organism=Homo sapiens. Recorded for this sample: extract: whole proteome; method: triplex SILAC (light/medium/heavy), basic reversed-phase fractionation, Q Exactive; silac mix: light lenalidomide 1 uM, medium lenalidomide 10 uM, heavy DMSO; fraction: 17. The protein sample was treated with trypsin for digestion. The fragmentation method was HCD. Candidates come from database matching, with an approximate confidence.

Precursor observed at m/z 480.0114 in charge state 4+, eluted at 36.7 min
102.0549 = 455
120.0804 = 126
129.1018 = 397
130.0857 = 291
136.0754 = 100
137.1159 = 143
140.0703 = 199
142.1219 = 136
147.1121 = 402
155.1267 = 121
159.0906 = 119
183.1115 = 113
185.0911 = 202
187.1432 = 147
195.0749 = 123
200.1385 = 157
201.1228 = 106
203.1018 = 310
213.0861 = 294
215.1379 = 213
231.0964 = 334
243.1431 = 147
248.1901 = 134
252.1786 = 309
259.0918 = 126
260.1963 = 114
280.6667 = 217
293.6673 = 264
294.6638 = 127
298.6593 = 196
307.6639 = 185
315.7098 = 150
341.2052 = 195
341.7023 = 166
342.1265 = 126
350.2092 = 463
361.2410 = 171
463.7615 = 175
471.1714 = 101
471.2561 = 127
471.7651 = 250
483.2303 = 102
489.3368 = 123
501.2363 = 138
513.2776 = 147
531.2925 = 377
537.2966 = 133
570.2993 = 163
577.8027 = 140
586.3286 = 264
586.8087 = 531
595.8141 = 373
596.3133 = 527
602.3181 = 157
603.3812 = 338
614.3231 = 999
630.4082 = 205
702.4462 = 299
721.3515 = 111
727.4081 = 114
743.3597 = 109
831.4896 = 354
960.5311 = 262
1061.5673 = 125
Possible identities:
1) LDRQTIETEEVNKTLK	99%
Monoisotopic mass: 1916.0215 Da; Mass error: -2.6 ppm; Protein's organism: Homo sapiens
Annotation:
- y1, 147.11
- y2, 260.20
- y3, 361.24
- y4, 489.34
- y5, 603.38
- y6, 702.45
- y7, 831.49
- y8, 960.53
- y9, 1061.57
- y9++, 531.29
- y10++, 595.81
- b4, 513.28
- b5, 614.32
- b5++, 307.66
- b6, 727.41
- y1-H2O, 129.10
- y1-NH3, 130.09
- y8-H2O++, 471.77
- y10-H2O++, 586.81
- b5-H2O, 596.31
- b5-H2O++, 298.66
- a2, 201.12
- a5, 586.33
- internal TI-CO, 187.14
- internal ET-CO, 203.10
- internal ET-H2O, 213.09
- internal TI, 215.14
- internal ET, 231.10
- internal NK, 243.14
- internal EE, 259.09
- internal EVNK, 471.26
- internal DRQT, 501.24
- imm. E, 102.05